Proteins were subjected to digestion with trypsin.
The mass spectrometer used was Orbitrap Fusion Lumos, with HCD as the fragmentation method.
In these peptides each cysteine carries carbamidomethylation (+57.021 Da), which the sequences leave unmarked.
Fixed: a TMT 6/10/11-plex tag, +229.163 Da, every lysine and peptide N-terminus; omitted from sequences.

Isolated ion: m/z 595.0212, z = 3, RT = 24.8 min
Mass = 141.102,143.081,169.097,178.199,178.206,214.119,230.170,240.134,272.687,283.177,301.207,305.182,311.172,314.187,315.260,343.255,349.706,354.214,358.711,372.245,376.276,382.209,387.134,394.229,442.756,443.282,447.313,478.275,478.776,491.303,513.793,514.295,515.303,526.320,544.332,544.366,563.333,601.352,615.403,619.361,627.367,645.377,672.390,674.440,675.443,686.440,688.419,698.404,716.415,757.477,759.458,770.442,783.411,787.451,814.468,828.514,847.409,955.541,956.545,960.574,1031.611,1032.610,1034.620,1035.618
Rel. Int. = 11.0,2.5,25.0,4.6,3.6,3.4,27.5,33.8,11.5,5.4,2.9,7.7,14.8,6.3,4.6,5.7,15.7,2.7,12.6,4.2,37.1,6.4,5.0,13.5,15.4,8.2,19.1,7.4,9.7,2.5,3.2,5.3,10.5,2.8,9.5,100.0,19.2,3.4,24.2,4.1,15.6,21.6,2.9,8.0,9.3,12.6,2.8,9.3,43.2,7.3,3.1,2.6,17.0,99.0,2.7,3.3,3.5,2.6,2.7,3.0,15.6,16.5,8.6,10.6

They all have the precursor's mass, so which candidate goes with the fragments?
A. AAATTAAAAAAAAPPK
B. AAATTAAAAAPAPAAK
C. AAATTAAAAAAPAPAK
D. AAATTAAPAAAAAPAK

The peptide is AAATTAAPAAAAAPAK (D). How many b and y ions does each candidate match? 8 for A, 11 for B, 12 for C and 16 for D.

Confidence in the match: 99%
Marked peaks: {"141.102": "internal AP-CO", "143.081": "internal AA", "169.097": "internal AP", "214.119": "internal AAA", "230.170": "whole tag", "240.134": "internal AAP", "272.687": "y3^2+", "301.207": "b1", "311.172": "internal AAPA", "372.245": "b2", "376.276": "y1", "382.209": "internal PAAAA", "443.282": "b3", "447.313": "y2", "526.320": "b4-H2O", "544.332": "b4", "544.366": "y3", "615.403": "y4", "627.367": "b5-H2O", "645.377": "b5", "686.440": "y5", "688.419": "a6", "698.404": "b6-H2O", "716.415": "b6", "757.477": "y6", "759.458": "a7", "787.451": "b7", "828.514": "y7", "955.541": "b9", "956.545": "b9 13C"}